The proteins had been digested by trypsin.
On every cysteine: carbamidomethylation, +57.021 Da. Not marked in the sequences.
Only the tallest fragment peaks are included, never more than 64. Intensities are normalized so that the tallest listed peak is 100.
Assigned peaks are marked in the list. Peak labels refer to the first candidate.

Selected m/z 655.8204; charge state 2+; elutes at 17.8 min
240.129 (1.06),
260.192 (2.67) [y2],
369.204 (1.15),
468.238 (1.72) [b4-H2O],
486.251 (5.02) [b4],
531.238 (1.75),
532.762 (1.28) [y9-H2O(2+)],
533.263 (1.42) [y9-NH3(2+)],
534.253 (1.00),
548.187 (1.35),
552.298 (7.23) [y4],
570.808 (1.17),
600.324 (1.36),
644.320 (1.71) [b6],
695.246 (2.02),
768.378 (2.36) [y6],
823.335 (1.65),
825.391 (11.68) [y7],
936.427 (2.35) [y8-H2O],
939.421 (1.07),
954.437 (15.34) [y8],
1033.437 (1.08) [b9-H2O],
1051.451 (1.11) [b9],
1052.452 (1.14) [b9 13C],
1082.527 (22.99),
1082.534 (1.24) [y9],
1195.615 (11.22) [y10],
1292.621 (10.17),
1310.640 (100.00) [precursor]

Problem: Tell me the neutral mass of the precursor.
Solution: First m/z − 1.00728, then × 2: 1309.626 Da.

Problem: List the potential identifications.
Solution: DLKEGTDYEIK
P(correct): 99%
Could also be: none found

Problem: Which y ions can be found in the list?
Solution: y2, y4, y6, y7, y8, y9 and y10.

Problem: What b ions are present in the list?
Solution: b4, b6 and b9.